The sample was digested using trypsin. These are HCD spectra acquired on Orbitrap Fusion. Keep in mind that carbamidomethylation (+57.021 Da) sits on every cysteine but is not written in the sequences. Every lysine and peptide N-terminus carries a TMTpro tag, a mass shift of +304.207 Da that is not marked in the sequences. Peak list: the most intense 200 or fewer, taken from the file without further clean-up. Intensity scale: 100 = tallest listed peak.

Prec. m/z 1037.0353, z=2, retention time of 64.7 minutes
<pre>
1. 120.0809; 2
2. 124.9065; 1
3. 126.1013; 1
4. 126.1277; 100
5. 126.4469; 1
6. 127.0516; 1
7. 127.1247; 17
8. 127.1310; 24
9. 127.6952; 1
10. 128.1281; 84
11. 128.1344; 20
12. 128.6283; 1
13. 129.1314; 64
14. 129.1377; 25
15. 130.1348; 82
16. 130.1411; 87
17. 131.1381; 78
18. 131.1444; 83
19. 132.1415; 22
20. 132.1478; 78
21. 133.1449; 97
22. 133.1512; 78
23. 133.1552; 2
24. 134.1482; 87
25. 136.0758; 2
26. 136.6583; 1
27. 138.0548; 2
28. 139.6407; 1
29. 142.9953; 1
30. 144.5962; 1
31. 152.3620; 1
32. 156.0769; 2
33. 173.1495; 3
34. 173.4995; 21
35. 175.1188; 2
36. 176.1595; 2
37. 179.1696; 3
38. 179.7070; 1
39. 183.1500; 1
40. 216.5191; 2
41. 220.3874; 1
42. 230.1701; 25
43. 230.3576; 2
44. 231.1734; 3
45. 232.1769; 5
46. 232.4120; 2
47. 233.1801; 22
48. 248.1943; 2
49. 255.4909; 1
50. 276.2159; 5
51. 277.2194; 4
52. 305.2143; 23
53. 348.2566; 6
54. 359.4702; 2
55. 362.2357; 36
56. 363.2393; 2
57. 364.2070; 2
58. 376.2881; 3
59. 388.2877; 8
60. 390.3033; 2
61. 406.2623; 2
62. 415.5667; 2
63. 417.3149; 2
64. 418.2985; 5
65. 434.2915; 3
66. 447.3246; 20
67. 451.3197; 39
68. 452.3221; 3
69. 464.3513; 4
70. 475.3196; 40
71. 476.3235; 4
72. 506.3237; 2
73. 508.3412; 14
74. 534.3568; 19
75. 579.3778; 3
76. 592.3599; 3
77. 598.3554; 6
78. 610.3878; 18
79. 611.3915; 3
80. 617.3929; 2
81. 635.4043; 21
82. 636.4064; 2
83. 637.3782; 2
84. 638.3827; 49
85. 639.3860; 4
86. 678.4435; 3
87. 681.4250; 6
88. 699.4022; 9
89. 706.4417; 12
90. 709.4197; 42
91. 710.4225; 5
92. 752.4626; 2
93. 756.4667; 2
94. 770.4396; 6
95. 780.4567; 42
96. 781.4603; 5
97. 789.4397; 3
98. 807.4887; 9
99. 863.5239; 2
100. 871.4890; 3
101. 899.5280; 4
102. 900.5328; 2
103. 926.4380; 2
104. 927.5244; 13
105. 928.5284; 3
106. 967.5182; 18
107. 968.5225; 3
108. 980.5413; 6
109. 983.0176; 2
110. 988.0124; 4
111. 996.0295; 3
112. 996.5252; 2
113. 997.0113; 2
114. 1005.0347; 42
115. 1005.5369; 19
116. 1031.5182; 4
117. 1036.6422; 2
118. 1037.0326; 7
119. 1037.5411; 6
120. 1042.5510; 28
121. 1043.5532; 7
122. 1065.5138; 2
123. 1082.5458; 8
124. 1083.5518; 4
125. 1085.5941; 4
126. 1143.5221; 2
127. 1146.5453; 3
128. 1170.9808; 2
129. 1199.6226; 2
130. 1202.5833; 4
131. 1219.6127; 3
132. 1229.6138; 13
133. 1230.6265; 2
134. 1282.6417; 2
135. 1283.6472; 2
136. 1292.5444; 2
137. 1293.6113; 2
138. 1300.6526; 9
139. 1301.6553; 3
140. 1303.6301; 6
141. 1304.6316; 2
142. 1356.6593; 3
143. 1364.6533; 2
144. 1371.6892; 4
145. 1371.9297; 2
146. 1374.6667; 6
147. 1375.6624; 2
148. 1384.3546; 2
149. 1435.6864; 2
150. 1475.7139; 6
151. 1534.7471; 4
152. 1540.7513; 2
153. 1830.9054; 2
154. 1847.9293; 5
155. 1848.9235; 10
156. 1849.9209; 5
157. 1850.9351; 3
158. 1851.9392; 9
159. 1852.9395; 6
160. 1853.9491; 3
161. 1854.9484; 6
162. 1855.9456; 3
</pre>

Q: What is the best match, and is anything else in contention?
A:
- GLYAAFDCTATM(ox)K: confident

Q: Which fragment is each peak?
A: 120.0809 [imm(F)], 126.1277 [reporter ion], 127.1247 [reporter ion], 127.1310 [reporter ion], 128.1281 [reporter ion], 128.1344 [reporter ion], 129.1314 [reporter ion], 129.1377 [reporter ion], 130.1348 [reporter ion], 130.1411 [reporter ion], 131.1381 [reporter ion], 131.1444 [reporter ion], 132.1415 [reporter ion], 132.1478 [reporter ion], 133.1449 [reporter ion], 133.1512 [reporter ion], 133.1552 [reporter ion], 134.1482 [reporter ion], 136.0758 [imm(Y)], 305.2143 [intact tag], 362.2357 [b1], 363.2393 [b1 isotope], 434.2915 [y1-17], 447.3246 [a2], 451.3197 [y1], 452.3221 [y1 isotope], 475.3196 [b2], 476.3235 [b2 isotope], 534.3568 [y2-64], 598.3554 [y2], 610.3878 [a3], 611.3915 [a3 isotope], 635.4043 [y3-64], 636.4064 [y3-64 isotope], 638.3827 [b3], 639.3860 [b3 isotope], 681.4250 [a4], 699.4022 [y3], 706.4417 [y4-64], 709.4197 [b4], 710.4225 [b4 isotope], 752.4626 [a5], 770.4396 [y4], 780.4567 [b5], 781.4603 [b5 isotope], 807.4887 [y5-64], 871.4890 [y5], 899.5280 [a6], 900.5328 [a6 isotope], 927.5244 [b6], 928.5284 [b6 isotope], 967.5182 [y6-64], 968.5225 [y6-64 isotope], 1005.0347 [p-64^2+], 1005.5369 [p-64^2+ isotope], 1031.5182 [y6], 1037.0326 [p^2+], 1037.5411 [p^2+ isotope], 1042.5510 [b7], 1043.5532 [b7 isotope], 1082.5458 [y7-64], 1083.5518 [y7-64 isotope], 1146.5453 [y7], 1202.5833 [b8], 1229.6138 [y8-64], 1230.6265 [y8-64 isotope], 1293.6113 [y8], 1300.6526 [y9-64], 1301.6553 [y9-64 isotope], 1303.6301 [b9], 1304.6316 [b9 isotope], 1356.6593 [b10-18], 1364.6533 [y9], 1371.6892 [y10-64], 1374.6667 [b10], 1375.6624 [b10 isotope], 1435.6864 [y10], 1475.7139 [b11], 1534.7471 [y11-64]

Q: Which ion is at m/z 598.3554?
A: It is y2 at m/z 598.3554: the last 2 residues (MK), charge 1+.

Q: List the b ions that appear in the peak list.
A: b1, b2, b3, b4, b5, b6, b7, b8, b9, b10 and b11.

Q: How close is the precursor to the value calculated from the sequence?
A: -0.4 ppm, based on a calculated m/z of 1037.0357.

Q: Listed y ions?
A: y1, y2, y3, y4, y5, y6, y7, y8, y9 and y10.